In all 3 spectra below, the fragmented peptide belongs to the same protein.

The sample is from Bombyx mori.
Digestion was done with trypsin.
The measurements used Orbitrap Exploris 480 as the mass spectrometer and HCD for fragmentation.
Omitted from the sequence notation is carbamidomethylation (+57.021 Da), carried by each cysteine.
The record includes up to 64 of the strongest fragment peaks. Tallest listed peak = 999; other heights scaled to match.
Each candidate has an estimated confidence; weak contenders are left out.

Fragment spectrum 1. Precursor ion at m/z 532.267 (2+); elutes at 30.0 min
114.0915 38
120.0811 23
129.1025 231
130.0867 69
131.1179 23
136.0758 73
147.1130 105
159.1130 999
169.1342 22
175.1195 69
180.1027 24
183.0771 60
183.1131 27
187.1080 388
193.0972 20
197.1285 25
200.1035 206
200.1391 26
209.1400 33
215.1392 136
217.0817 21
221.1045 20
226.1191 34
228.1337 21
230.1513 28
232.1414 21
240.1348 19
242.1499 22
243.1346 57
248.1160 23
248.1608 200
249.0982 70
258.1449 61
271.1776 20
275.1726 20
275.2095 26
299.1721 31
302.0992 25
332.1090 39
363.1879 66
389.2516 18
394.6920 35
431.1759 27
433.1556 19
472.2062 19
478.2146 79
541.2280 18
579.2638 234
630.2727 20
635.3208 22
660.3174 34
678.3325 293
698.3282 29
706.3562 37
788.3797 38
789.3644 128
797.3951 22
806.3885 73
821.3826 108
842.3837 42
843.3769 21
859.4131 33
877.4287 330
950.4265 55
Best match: SVAQVTDDTK - secure
Fragment assignments: 147.1130 -> y1, 248.1608 -> y2, 363.1879 -> y3, 478.2146 -> y4, 579.2638 -> y5, 678.3325 -> y6, 806.3885 -> y7, 877.4287 -> y8, 187.1080 -> b2, 258.1449 -> b3, 129.1025 -> y1-H2O, 130.0867 -> y1-NH3, 660.3174 -> y6-H2O, 788.3797 -> y7-H2O, 789.3644 -> y7-NH3, 394.6920 -> y7-H2O++, 859.4131 -> y8-H2O, 240.1348 -> b3-H2O, 159.1130 -> a2, 230.1513 -> a3, 200.1035 -> int(AQ), 200.1391 -> int(QV-CO), 217.0817 -> int(TD), 228.1337 -> int(QV), 299.1721 -> int(VAQ), 332.1090 -> int(TDD), 431.1759 -> int(VTDD), 433.1556 -> int(TDDT)

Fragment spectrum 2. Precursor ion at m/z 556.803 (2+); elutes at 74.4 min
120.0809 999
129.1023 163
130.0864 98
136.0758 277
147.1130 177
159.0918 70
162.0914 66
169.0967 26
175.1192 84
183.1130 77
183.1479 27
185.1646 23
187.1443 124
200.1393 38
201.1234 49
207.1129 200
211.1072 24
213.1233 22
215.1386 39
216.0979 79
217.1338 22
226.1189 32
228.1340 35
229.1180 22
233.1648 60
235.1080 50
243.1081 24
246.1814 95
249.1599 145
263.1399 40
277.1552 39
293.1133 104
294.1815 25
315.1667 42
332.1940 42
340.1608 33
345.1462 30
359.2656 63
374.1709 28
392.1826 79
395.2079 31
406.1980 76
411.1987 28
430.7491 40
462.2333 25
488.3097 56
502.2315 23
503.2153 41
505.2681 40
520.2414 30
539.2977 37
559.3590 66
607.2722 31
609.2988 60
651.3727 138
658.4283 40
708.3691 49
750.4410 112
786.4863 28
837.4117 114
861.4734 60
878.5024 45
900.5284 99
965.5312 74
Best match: FSQVYEIVK - secure
Fragment assignments: 147.1130 -> y1, 246.1814 -> y2, 359.2656 -> y3, 488.3097 -> y4, 651.3727 -> y5, 750.4410 -> y6, 878.5024 -> y7, 965.5312 -> y8, 235.1080 -> b2, 462.2333 -> b4, 129.1023 -> y1-H2O, 130.0864 -> y1-NH3, 861.4734 -> y7-NH3, 430.7491 -> y7-H2O++, 207.1129 -> a2, 200.1393 -> int(QV-CO), 216.0979 -> int(SQ), 228.1340 -> int(QV), 263.1399 -> int(VY), 293.1133 -> int(YE), 315.1667 -> int(SQV), 374.1709 -> int(VYE-H2O), 392.1826 -> int(VYE), 406.1980 -> int(YEI), 505.2681 -> int(VYEI), 520.2414 -> int(QVYE), 120.0809 -> immonium F, 136.0758 -> immonium Y

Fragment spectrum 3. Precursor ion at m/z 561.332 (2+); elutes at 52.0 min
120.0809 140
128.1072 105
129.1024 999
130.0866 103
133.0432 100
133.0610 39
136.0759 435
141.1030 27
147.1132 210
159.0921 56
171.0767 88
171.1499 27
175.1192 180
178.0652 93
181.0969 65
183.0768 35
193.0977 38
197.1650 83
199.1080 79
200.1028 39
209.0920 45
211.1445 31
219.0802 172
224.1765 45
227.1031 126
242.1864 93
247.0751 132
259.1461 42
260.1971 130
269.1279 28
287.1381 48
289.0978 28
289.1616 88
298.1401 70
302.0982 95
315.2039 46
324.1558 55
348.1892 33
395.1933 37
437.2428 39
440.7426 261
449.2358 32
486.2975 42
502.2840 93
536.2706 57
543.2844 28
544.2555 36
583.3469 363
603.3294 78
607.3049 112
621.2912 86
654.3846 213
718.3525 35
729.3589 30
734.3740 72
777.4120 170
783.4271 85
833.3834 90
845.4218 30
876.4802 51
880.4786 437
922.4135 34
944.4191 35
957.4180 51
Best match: KIPEAPPEIK - secure
Fragment assignments: 147.1132 -> y1, 260.1971 -> y2, 486.2975 -> y4, 583.3469 -> y5, 654.3846 -> y6, 783.4271 -> y7, 880.4786 -> y8, 440.7426 -> y8++, 242.1864 -> b2, 129.1024 -> y1-H2O, 130.0866 -> y1-NH3, 224.1765 -> b2-H2O, 298.1401 -> int(PEA), 324.1558 -> int(PPE), 395.1933 -> int(PEAP), 437.2428 -> int(PPEI), 621.2912 -> int(PEAPPE)
Likely co-fragmented peptide: DMVGIASTGSGK (2+, m/z 561.78): 247.0751 -> b2, 348.1892 -> y4, 449.2358 -> y5, 536.2706 -> y6, 607.3049 -> y7, 777.4120 -> y9, 876.4802 -> y10

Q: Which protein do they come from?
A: Proteasome-associated protein ECM29-like protein (A0A8R2R823).